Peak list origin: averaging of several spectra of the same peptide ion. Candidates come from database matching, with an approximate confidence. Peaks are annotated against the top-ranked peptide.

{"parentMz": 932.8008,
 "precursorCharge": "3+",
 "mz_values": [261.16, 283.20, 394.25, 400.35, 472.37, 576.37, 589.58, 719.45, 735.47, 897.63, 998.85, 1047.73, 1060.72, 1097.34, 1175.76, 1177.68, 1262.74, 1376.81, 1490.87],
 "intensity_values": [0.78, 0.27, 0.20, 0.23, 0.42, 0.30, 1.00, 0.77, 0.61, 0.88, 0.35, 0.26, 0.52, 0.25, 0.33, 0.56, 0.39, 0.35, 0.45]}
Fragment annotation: 283.20 b7 3+ | 400.35 b3-NH3 | 472.37 b8 2+ | 897.63 y7 | 1047.73 b18-H2O 2+ | 1060.72 y8 | 1097.34 y18 2+ | 1490.87 y12
Interpretation: LRFEGDKPYVTDNSNYIVDLYFK
Conf.: tentative

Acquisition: Sample from Zea mays. Precursor fragmentation: HCD. Low-resolution MS/MS; allow 0.5 m/z on fragment masses.